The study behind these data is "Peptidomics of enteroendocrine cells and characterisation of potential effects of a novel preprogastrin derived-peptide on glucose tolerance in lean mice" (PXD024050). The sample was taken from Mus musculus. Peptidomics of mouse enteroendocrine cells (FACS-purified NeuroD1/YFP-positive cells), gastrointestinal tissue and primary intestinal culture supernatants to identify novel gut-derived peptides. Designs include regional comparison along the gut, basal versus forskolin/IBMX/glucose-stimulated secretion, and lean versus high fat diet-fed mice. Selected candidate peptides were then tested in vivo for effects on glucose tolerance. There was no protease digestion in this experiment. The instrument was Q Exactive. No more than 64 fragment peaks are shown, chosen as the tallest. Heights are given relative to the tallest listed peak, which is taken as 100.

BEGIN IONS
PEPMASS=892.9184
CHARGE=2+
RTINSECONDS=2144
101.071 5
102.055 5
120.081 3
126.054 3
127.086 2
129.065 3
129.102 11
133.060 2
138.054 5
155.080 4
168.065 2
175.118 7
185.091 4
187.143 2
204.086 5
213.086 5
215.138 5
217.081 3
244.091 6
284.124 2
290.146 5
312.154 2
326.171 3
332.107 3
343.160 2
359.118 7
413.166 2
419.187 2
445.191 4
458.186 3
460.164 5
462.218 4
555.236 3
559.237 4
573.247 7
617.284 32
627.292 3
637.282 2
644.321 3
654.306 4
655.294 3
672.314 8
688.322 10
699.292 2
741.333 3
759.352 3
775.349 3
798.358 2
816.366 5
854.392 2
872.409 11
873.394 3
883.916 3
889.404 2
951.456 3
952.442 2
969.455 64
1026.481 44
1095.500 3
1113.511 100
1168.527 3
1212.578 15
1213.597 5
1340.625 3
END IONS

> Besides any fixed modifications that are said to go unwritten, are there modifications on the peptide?
None to report.

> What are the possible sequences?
{"LTDDQVSGPPSAPTEDR": "secure, 99%"}

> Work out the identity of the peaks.
1113.511 -> y11, 969.455 -> y9, 1026.481 -> y10, 617.284 -> y5, 1212.578 -> y12, 872.409 -> y8, 688.322 -> y6, 672.314 -> b6, 573.247 -> b5, 175.118 -> y1, 359.118 -> DDQ internal, 244.091 -> DQ internal, 816.366 -> b8, 101.071 -> Imm-Q, 102.055 -> Imm-E, 460.164 -> TDDQ internal, 290.146 -> y2, 215.138 -> b2, 654.306 -> b6-H2O, 445.191 -> b4, 185.091 -> PS internal, 155.080 -> GP internal, 644.321 -> a6, 883.916 -> prec-H2O²⁺, 1340.625 -> y13, 951.456 -> y9-H2O, 555.236 -> b5-H2O, 759.352 -> b7, 1168.527 -> b12, 775.349 -> y7, 458.186 -> DDQV internal, 1095.500 -> y11-H2O, 655.294 -> b6-NH3, 332.107 -> TDD internal, 741.333 -> b7-H2O, 217.081 -> TD internal, 343.160 -> DQV internal, 187.143 -> a2, 952.442 -> y9-NH3, 798.358 -> b8-H2O, 419.187 -> y3, 312.154 -> b3-H2O, 854.392 -> y8-H2O, 127.086 -> GP-CO internal

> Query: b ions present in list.
b2, b4, b5, b6, b7, b8 and b12.